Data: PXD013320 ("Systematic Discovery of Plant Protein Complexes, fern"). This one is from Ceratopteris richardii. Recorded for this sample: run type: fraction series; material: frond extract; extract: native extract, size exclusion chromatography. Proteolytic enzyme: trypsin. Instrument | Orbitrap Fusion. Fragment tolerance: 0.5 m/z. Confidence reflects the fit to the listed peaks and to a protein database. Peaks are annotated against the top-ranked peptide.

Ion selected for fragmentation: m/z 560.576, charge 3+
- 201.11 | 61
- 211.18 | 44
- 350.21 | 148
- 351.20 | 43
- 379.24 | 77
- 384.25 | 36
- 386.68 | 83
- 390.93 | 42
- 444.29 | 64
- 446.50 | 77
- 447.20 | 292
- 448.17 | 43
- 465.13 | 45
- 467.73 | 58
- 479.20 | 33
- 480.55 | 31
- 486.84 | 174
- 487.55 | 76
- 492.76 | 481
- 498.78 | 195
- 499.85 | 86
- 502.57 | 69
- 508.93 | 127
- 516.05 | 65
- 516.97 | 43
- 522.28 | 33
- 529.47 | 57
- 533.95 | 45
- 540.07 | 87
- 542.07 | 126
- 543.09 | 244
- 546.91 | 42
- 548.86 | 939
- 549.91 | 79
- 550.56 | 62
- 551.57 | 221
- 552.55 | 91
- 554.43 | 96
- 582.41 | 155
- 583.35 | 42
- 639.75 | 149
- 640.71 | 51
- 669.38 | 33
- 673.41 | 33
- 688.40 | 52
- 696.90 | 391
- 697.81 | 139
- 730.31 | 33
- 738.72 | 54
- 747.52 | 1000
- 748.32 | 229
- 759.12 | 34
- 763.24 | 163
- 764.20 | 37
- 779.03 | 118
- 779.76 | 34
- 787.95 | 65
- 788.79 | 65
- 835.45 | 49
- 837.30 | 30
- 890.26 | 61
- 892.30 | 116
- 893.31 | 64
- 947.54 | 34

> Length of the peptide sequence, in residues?
A total of 16 residues.

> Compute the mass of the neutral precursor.
Multiplying (m/z − 1.00728) by 3 gives a neutral mass of 1678.706 Da.

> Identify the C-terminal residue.
Lysine, i.e. K.

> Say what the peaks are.
mz,ion
384.25,b(4)-H2O+
386.68,y(8)++
444.29,y(9)++
479.20,y(5)+
492.76,y(14)-H2O+++
498.78,y(14)+++
508.93,y(10)++
582.41,y(11)++
639.75,y(12)++
673.41,y(7)+
696.90,y(13)++
747.52,y(14)++

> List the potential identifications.
- DATNDFEDVGHSSSAK	0.99

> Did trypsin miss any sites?
No missed sites.

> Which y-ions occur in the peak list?
y5, y7, y8, y9, y10, y11, y12, y13 and y14.

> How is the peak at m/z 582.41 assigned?
The peak at m/z 582.41 comes from y(11)++, that is, the last 11 residues (FEDVGHSSSAK), charge 2+.